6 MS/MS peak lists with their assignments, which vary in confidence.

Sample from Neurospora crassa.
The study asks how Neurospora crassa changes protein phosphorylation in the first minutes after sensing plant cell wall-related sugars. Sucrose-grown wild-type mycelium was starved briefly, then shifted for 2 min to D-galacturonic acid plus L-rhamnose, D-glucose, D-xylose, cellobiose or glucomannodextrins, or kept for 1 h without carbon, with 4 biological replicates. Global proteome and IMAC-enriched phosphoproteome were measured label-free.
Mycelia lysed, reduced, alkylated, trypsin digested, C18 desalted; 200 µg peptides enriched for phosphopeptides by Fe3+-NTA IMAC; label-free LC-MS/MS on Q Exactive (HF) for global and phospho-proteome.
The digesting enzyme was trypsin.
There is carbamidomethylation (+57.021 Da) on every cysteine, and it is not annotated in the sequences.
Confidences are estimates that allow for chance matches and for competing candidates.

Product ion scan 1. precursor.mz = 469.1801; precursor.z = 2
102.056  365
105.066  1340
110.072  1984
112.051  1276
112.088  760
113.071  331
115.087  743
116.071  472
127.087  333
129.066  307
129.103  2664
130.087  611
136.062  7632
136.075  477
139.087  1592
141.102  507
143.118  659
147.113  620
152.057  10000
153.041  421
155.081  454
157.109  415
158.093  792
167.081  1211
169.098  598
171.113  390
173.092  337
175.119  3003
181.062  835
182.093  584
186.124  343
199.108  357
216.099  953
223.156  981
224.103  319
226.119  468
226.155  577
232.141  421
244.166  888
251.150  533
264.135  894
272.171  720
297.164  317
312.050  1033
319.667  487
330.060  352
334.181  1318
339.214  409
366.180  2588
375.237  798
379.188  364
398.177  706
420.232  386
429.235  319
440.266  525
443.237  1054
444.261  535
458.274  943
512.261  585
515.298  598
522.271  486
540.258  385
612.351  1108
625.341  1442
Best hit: TS[+79.9663]M[+15.9949]M[+15.9949]SLR [0.60]; T[+79.9663]SM[+15.9949]M[+15.9949]SLR [0.30]
The site of the modification is ambiguous.
What each peak is under the best match: 175.119: y(1), 458.274: y(4)-CH4SO, 375.237: y(3), 158.093: y(1)-NH3, 112.088: Imm-R-NH3, 522.271: y(4), 157.109: y(1)-H2O

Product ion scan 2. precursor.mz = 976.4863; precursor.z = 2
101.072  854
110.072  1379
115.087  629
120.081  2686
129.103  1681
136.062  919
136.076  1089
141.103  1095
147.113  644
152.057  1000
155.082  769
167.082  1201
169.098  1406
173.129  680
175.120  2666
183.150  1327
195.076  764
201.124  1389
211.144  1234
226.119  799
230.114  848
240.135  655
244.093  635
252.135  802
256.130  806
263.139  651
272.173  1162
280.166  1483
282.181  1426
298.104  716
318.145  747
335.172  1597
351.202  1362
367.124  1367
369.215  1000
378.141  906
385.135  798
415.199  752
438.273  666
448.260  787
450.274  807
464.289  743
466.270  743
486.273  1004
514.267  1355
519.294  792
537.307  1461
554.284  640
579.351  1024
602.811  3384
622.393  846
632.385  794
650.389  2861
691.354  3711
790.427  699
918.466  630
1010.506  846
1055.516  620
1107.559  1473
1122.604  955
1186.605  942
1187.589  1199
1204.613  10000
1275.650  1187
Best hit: LSVS[+79.9663]PLAPPGYVPTNFGR [0.98]
What each peak is: 1204.613: y(11), 691.354: y(6), 602.811: y(11)++, 650.389: b(7)-H3PO4, 120.081: Imm-F, 175.120: y(1), 1107.559: y(10), 282.181: b(3)-H2O, 169.098: int AP, 201.124: b(2), 514.267: int PPGYV, 183.150: int PL-CO, 211.144: int PL, 1187.589: y(11)-NH3, 1275.650: y(12), 141.103: int AP-CO, 136.076: Imm-Y, 579.351: b(6)-H3PO4, 369.215: b(4)-H3PO4, 1186.605: y(11)-H2O, 378.141: int S[+79.9663]PL, 1010.506: y(9), 252.135: int PPG, 155.082: int PG, 415.199: int PPGY, 318.145: int PGY, 466.270: b(5)-H3PO4, 790.427: y(7), 173.129: a(2), 263.139: int YV, 554.284: y(10)++

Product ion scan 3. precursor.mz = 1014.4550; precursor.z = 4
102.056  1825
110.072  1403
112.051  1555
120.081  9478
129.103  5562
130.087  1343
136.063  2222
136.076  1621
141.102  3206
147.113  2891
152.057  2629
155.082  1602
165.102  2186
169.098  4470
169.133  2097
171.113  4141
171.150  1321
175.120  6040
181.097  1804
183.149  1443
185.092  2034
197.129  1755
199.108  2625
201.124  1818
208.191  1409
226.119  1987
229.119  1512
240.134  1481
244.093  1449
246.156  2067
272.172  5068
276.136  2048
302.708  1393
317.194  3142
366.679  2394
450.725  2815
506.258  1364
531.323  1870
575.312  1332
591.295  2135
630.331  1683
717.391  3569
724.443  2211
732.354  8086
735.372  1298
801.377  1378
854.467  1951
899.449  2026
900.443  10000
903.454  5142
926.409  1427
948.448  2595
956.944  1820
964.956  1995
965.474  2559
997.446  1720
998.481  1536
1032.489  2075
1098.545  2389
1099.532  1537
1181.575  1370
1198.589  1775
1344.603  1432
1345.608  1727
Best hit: VVKDAQEEVEAPVPEDSHNADETAGSAT[+79.9663]PTPAPESNGTK [0.55]
What each peak is: 900.443: y(9), 732.354: y(7), 129.103: y(1)-H2O, 147.113: y(1), 450.725: y(9)++, 366.679: y(7)++, 1098.545: y(11), 899.449: b(8), 102.056: Imm-E, 1198.589: b(11), 1344.603: b(26)-NH3++, 110.072: Imm-H, 1181.575: b(11)-NH3, 506.258: y(5), 130.087: y(1)-NH3, 171.150: a(2)

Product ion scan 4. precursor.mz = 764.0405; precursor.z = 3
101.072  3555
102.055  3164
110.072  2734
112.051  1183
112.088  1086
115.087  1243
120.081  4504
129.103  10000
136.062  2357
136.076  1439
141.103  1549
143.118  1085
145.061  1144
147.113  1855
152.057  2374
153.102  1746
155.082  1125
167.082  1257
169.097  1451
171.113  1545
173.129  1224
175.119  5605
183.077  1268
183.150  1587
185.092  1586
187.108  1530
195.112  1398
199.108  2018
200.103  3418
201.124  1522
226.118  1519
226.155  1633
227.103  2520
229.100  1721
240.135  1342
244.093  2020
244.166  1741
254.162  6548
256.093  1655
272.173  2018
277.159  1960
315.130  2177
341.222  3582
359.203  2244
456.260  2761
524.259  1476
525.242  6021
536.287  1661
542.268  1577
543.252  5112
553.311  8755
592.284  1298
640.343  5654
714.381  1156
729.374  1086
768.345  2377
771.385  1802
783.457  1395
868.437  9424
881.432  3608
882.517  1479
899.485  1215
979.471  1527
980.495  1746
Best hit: RPSS[+79.9663]FILVAQDQPMSPPPSR [0.55]; RPS[+79.9663]SFILVAQDQPMSPPPSR [0.40]
The site of the modification is ambiguous.
What each peak is under the best match: 868.437: y(8), 553.311: y(5), 254.162: b(2), 640.343: y(6), 175.119: y(1), 120.081: Imm-F, 881.432: b(7), 101.072: Imm-Q, 456.260: y(4), 768.345: b(6), 359.203: y(3), 315.130: int AQD, 277.159: y(5)++, 771.385: y(7), 980.495: b(8), 536.287: y(5)-NH3, 979.471: y(9)-NH3, 882.517: b(8)-H3PO4, 783.457: b(7)-H3PO4, 112.088: Imm-R-NH3

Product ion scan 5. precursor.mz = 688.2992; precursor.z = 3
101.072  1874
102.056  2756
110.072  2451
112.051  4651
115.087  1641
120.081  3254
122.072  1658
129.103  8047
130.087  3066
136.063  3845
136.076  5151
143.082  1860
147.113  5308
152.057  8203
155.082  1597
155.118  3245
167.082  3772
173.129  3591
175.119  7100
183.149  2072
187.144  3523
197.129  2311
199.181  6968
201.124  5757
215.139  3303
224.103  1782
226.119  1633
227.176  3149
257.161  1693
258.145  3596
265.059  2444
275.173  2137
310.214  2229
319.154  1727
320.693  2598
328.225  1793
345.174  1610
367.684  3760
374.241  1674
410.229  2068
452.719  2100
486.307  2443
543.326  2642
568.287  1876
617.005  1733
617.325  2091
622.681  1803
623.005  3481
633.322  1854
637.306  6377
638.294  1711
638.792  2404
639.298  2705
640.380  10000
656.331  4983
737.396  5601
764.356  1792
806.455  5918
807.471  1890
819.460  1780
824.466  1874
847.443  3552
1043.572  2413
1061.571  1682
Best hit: IITLVSDDEDDDDY[+79.9663]VQK [0.65]; IITLVS[+79.9663]DDEDDDDYVQK [0.25]
The site of the modification is ambiguous.
What each peak is under the best match: 129.103: y(1)-H2O, 199.181: a(2), 147.113: y(1), 136.076: Imm-Y, 258.145: y(2)-NH3, 227.176: b(2), 130.087: y(1)-NH3, 102.056: Imm-E, 310.214: b(3)-H2O, 275.173: y(2), 101.072: Imm-Q, 328.225: b(3), 257.161: y(2)-H2O, 374.241: y(3)

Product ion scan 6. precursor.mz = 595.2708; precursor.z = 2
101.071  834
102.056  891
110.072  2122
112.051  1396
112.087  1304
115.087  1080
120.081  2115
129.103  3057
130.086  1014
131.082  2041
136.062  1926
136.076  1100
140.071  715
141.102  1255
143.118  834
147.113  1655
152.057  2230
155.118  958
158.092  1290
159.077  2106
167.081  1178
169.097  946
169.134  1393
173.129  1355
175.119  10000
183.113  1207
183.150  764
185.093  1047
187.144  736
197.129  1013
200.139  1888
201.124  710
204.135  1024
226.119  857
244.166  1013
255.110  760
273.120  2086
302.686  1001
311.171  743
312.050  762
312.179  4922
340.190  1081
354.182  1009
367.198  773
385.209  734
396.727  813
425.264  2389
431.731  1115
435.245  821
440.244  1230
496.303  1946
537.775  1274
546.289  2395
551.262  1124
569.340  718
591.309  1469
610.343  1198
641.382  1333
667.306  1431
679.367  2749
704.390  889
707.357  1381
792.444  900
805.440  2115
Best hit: [-17.0265]-QTSIS[+79.9663]NAIHR [0.99]
What each peak is: 175.119: y(1), 312.179: y(2), 679.367: y(6)-H3PO4, 546.289: prec-H3PO4++, 425.264: y(3), 110.072: Imm-H, 496.303: y(4), 667.306: b(7)-H3PO4, 112.087: Imm-R-NH3, 158.092: y(1)-NH3, 440.244: y(8)-H3PO4++, 610.343: y(5), 340.190: y(6)-H3PO4++, 185.093: a(2), 792.444: y(7)-H3PO4, 101.071: Imm-Q, 396.727: y(7)-H3PO4++